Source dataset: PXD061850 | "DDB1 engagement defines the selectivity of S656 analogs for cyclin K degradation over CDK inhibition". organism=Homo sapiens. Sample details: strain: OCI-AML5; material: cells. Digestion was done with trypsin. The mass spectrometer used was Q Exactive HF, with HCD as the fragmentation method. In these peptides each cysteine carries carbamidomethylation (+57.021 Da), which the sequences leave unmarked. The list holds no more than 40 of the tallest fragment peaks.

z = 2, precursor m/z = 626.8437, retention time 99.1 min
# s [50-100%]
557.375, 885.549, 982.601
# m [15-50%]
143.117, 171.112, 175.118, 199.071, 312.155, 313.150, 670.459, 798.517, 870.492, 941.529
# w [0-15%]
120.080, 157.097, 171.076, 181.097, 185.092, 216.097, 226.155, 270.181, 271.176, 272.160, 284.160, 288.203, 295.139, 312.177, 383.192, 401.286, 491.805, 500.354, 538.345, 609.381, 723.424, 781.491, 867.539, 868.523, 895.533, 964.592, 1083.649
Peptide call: (+26.02)-DGLAFNALIHR
Assignment confidence: likely, 75%
Precursor neutral mass: 1251.673 Da
Fragment ions:
imm F: 120.080
a(2): 171.076
y(1): 175.118
b(2): 199.071
a(3): 284.160
b(3): 312.155
y(2): 312.177
b(4): 383.192
y(4): 538.345
y(5): 609.381
y(6): 723.424
y(7): 870.492
y(8): 941.529